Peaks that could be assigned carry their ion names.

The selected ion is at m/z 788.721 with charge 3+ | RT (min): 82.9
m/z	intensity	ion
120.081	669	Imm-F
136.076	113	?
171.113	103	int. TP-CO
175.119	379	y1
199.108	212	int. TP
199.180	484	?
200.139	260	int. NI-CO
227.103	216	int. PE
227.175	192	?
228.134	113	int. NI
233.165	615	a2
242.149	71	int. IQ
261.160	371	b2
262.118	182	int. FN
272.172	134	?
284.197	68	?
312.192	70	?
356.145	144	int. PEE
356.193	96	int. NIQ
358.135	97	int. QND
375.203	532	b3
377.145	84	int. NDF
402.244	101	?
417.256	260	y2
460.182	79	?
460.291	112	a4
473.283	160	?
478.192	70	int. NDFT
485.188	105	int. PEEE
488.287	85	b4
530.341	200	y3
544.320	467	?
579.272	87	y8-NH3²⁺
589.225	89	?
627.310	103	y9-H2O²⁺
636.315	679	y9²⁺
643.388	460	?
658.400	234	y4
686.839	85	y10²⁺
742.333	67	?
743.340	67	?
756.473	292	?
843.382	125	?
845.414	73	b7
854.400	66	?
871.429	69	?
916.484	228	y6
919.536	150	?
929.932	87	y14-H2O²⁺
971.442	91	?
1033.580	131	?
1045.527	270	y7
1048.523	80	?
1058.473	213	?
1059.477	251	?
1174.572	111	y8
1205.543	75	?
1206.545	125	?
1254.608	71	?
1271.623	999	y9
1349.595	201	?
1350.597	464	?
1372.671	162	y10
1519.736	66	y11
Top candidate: LFNIQNDFTPEEEEQIK(gg)R
Est. probability: 99%
Intensity explained: 62%
Bond coverage: 13 of 17
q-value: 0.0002
Protein's organism: Phaffia rhodozyma
Measured neutral mass: 2363.141 Da

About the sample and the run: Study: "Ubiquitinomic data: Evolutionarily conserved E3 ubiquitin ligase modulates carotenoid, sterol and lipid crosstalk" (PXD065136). The sample under study is from Phaffia rhodozyma. Experimental condition: strain: CBS 6938; genotype: wild type; material: cells; time: 12 h culture; extract: K-ε-GG ubiquitin remnant peptide enrichment. Cleaved with trypsin. Instrument: Q Exactive HF-X, HCD.